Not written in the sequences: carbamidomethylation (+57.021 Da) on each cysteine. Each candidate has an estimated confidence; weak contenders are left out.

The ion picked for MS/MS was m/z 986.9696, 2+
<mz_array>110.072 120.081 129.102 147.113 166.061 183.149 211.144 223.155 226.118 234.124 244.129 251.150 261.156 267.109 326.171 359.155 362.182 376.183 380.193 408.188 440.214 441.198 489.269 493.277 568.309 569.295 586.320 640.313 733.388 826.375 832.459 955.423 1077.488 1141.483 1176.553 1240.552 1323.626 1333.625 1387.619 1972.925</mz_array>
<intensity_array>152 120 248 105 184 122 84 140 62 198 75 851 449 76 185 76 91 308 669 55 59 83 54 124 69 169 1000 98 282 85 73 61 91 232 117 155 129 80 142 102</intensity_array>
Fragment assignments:
  147.113 y1 +K
  261.156 y2 +N
  376.183 y3 +D
  489.269 y4 +I
  586.320 y5 +P
  733.388 y6 +F
  832.459 y7 +V
  1333.625 y12
  251.150 b2 +LH
  380.193 b3 +E
  493.277 b4 +L
  640.313 b5 +M(+15.99)
  826.375 b7 +GE
  955.423 b8 +E
  1141.483 b10 +AD
  1240.552 b11 +V
  1387.619 b12 +F
  129.102 y1-H2O
  244.129 y2-NH3
  359.155 y3-NH3
  568.309 y5-H2O
  569.295 y5-NH3
  362.182 b3-H2O
  1077.488 b10-CH4SO
  1176.553 b11-CH4SO
  1323.626 b12-CH4SO
  223.155 a2
  1972.925 precursor
  183.149 int(PI-CO)
  211.144 int(PI)
  267.109 int(HE)
  326.171 int(PID)
  440.214 int(PIDN)
  110.072 imm(H)
  120.081 imm(F)
Candidates: {"LHELM(+15.99)GEEADVFPIDNK": "confident, 99%"}
Modifications: oxidation on M5
Formula: C86H133N21O30S
Error: -0.1 ppm
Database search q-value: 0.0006
Neutral mass: 1971.925 Da
Stretches of unproven order: L1-H2, G6-E7, A9-D10

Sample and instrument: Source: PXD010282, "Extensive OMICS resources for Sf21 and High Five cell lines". Species listed for the study: Spodoptera frugiperda and Trichoplusia ni. Conditions of this sample: strain: Sf21; material: cells; extract: tryptic peptides, high pH reversed-phase prefractionated; method: MaxQuant Andromeda peak list, HCD FTMS. Peptides were generated by digestion with trypsin. These are deconvoluted peaks, so an ion of higher charge, the precursor included, can appear at its 1+ m/z.